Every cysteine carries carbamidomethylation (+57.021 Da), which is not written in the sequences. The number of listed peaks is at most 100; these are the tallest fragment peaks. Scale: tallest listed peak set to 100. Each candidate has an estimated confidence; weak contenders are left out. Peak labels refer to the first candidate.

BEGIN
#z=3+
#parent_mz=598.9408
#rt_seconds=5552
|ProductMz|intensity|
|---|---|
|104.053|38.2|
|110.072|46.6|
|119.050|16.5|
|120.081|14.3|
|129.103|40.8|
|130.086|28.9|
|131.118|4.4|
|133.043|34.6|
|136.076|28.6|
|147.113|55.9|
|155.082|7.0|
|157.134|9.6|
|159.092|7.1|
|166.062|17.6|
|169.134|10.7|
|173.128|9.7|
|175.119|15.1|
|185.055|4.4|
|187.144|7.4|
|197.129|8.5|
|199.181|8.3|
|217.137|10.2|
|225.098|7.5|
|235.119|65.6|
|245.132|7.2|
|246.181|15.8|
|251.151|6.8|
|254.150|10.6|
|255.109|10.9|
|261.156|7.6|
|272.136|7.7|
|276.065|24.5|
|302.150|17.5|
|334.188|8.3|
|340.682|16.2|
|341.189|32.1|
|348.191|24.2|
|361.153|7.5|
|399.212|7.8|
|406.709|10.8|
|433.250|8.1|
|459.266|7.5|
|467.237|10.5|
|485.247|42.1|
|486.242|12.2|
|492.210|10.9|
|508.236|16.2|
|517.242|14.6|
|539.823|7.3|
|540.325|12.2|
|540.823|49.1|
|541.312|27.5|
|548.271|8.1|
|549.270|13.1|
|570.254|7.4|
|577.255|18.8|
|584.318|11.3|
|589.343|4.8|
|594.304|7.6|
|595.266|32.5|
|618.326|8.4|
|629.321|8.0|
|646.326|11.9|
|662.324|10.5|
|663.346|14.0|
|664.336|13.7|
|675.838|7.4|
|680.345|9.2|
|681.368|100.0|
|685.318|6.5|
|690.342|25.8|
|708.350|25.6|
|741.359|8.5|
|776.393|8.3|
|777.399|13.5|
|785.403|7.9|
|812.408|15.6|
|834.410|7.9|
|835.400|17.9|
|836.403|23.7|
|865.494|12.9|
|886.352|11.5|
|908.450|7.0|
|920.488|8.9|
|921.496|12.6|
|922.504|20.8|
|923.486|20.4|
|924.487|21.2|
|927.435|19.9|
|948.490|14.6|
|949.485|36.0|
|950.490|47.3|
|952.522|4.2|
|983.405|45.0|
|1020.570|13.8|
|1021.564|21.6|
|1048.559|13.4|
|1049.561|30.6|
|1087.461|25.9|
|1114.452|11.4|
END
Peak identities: 681.368 = y6, 235.119 = b2, 147.113 = y1, 110.072 = imm H, 983.405 = b8, 485.247 = y4, 129.103 = y1-H2O, 104.053 = imm M, 133.043 = imm C(cam), 595.266 = b5, 341.189 = y6²⁺, 130.086 = y1-NH3, 1087.461 = y9, 690.342 = b6-H2O, 708.350 = b6, 276.065 = CD internal, 348.191 = y3, 927.435 = y8, 577.255 = b5-H2O, 508.236 = b4, 812.408 = y7, 664.336 = y6-NH3, 1114.452 = b9, 584.318 = y5, 492.210 = b8²⁺, 406.709 = y7²⁺, 169.134 = PV-CO internal, 467.237 = y4-H2O, 197.129 = PV internal, 334.188 = PVH internal, 261.156 = y2, 225.098 = HS internal, 361.153 = LCS internal, 251.151 = HL internal
Potential peptides:
* PHLCSICDMPVHSNK [99%]
Calculated mass: 1793.8011 Da | Precursor mass error: -0.3 ppm | Share of listed intensity explained: 50% | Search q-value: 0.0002

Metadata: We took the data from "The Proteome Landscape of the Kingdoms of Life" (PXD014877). Sample details: organism: Gallus gallus; fraction: high-pH fraction 7. The proteins had been digested by trypsin. Instrument: Q Exactive (fragmentation by HCD).